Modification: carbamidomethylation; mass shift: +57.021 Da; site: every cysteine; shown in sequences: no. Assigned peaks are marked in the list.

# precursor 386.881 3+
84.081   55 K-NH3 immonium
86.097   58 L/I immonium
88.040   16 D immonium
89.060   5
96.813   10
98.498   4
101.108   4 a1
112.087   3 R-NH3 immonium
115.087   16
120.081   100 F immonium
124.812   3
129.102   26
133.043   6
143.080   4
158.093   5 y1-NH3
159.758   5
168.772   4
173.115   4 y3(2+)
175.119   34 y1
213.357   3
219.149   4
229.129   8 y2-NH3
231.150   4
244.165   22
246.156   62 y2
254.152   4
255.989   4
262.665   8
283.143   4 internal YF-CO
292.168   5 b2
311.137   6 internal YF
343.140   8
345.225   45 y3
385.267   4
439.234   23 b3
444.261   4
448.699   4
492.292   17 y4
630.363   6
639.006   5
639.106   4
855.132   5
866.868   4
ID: KYFIDFVAR
Reliability: 0.99
PTMs: none
Chemical formula: C57H83N13O13
Calculated mass: 1157.6233 Da
Intensity explained: 72%
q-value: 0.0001
Protein: Kininogen-1 (KNG1, P01042)
Organism: Homo sapiens
Residues whose order the peaks leave open: K1-Y2, I4-D5

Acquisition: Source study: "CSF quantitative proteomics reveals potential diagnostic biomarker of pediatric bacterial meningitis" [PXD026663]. Sample from Homo sapiens. Sample details: material: cerebrospinal fluid. Proteins were proteolysed with trypsin. Spectra were acquired on Q Exactive. The peak lists were processed by MaxQuant, which moves fragments of known charge to their 1+ m/z.